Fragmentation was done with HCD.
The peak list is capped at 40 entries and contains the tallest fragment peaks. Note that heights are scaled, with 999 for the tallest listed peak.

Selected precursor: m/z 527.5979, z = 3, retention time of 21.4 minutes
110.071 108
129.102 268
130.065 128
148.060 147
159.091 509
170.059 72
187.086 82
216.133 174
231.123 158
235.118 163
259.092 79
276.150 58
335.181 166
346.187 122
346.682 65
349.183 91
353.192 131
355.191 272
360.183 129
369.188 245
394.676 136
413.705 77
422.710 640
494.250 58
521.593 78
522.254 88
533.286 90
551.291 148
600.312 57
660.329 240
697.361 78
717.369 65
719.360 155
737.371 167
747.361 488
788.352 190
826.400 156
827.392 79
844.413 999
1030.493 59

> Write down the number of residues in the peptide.
Its length is 13 residues.

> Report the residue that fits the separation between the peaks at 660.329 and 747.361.
The gap equals 87.032 and corresponds to serine (S), which has a residue mass of 87.032.

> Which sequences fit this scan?
SKHPTWPSNRIEE
Match probability: 0.99

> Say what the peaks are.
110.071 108 imm. H
129.102 268 ?
130.065 128 ?
148.060 147 y1
159.091 509 imm. W
170.059 72 ?
187.086 82 ?
216.133 174 b2
231.123 158 ?
235.118 163 int HP
259.092 79 y2-H2O
276.150 58 b5++
335.181 166 b3-H2O
346.187 122 ?
346.682 65 ?
349.183 91 ?
353.192 131 b3
355.191 272 ?
360.183 129 b6-H2O++
369.188 245 b6++
394.676 136 ?
413.705 77 y7-H2O++
422.710 640 y7++
494.250 58 ?
521.593 78 prec-H2O+++
522.254 88 ?
533.286 90 b5-H2O
551.291 148 b5
600.312 57 ?
660.329 240 y5
697.361 78 int PSNRIE
717.369 65 b12++
719.360 155 b6-H2O
737.371 167 b6
747.361 488 y6
788.352 190 ?
826.400 156 y7-H2O
827.392 79 y7-NH3
844.413 999 y7
1030.493 59 y8